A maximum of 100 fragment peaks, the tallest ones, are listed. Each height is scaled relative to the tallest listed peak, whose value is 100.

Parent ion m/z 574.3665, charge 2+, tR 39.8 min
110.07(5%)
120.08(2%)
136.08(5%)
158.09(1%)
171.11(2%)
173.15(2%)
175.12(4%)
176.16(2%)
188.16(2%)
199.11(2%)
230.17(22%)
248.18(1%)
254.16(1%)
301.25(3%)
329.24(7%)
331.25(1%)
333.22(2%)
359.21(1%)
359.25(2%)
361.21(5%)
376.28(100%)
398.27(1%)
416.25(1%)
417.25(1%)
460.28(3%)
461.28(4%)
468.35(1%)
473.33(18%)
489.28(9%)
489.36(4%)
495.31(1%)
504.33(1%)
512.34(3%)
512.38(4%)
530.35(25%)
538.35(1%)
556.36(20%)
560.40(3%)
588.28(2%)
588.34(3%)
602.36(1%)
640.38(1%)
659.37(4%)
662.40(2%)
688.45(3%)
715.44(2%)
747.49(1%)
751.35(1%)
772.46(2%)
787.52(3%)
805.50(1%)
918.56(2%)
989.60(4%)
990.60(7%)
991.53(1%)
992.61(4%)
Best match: FRRQLAK[TMT6plex]
How sure: 45%
Could also be: FRRQALK[TMT6plex] - 25%
Labelled peaks (first sequence): y1 376.28 | y3 560.40 | y4 688.45 | b3 460.28 | b4 588.34 | b6 772.46 | y1-17 359.25 | F immonium 120.08 | intact tag 230.17

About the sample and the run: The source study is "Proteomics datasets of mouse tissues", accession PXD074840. The specimen is from Mus musculus. Experimental condition: strain: C57BL/6N; sex: male and female mixed in TMT set. The digest was prepared with trypsin. Spectra were acquired by HCD fragmentation; the instrument was Orbitrap Exploris 240.